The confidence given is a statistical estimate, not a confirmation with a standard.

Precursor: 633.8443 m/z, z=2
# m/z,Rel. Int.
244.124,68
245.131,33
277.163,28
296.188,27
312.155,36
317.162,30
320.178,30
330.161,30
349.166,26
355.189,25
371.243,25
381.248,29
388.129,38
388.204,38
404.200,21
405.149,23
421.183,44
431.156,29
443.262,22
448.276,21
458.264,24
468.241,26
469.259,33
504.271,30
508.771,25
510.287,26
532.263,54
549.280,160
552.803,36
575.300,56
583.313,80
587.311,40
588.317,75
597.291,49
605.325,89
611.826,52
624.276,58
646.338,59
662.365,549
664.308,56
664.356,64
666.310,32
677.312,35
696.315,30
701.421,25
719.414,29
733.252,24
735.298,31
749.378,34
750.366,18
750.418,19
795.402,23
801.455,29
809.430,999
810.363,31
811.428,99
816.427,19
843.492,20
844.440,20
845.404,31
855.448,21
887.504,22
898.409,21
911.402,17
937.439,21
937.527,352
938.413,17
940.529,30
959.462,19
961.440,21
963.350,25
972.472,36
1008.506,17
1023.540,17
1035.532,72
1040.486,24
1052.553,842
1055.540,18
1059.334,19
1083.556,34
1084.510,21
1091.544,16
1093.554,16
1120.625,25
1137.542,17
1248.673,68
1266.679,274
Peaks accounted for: 549.280 y4+; 662.365 y5+; 809.430 y6+; 937.527 y7+; 469.259 y7++; 1052.553 y8+; 583.313 y9++; 330.161 b3+; 458.264 b4+; 605.325 b5+; 371.243 y3-H2O+; 532.263 y4-NH3+; 1035.532 y8-NH3+; 312.155 b3-H2O+; 587.311 b5-H2O+; 1266.679 precursor+
Call: TIDKFIC[Carbamidomethyl]LTR, very strong, 99%
PTMs: carbamidomethylation on C7 | Elemental formula: C56H95N15O16S | Cleavages seen: 6 of 9 | Order not shown by the fragments: C7-R10

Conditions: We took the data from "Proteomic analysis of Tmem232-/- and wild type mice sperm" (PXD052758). Taxon: Mus musculus. Sample details: material: sperm from caudal epididymis; time: 8 weeks old; multiplexed genotypes: Tmem232 knockout and wild type. Proteolytic enzyme: trypsin. The mass spectrometer was timsTOF Pro. Fragments with a clear isotope pattern were recalculated as singly charged ions.